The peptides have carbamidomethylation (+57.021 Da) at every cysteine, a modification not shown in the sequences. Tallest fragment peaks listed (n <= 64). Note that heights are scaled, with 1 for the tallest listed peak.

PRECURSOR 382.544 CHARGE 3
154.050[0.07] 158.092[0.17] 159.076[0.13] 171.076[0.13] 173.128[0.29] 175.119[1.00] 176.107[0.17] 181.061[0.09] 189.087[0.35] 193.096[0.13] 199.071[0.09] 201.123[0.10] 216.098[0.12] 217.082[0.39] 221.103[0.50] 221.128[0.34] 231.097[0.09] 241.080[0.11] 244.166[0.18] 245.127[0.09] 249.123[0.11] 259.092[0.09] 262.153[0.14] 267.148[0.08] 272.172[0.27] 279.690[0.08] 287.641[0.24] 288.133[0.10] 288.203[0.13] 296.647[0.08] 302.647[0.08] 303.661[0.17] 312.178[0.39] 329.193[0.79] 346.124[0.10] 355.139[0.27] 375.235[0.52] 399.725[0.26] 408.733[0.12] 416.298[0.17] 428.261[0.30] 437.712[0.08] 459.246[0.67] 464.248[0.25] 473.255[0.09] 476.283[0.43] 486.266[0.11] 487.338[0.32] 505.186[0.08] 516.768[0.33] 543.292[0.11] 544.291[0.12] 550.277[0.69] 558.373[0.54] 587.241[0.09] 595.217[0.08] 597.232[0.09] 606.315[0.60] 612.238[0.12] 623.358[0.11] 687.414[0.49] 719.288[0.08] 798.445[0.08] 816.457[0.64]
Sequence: LSEEEAAKLR
Posterior probability: 0.99
Could also be: -
PTMs: none
Elemental formula: C48H84N14O18
Theoretical neutral mass: 1144.6088 Da
Bonds covered: 9 of 9
Neutral mass: 1144.610 Da
Order not fixed by the main ion series: none
Marked peaks: 175.119 y1, 816.457 y7, 558.373 y5, 687.414 y6, 516.768 y9²⁺, 487.338 y4, 173.128 a2, 399.725 y7-H2O²⁺, 464.248 y8-H2O²⁺, 416.298 y3, 158.092 y1-NH3, 288.203 y2, 408.733 y7²⁺, 201.123 b2, 346.124 internal SEE, 473.255 y8²⁺, 798.445 y7-H2O, 279.690 y5²⁺

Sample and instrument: The sample under study is from Nicotiana benthamiana. Recorded for this sample: material: leaf; treatment: AZD-8055 (TOR inhibitor); dose: 10 µM. Protease for the digest: trypsin. Recorded with HCD fragmentation (instrument: Q Exactive).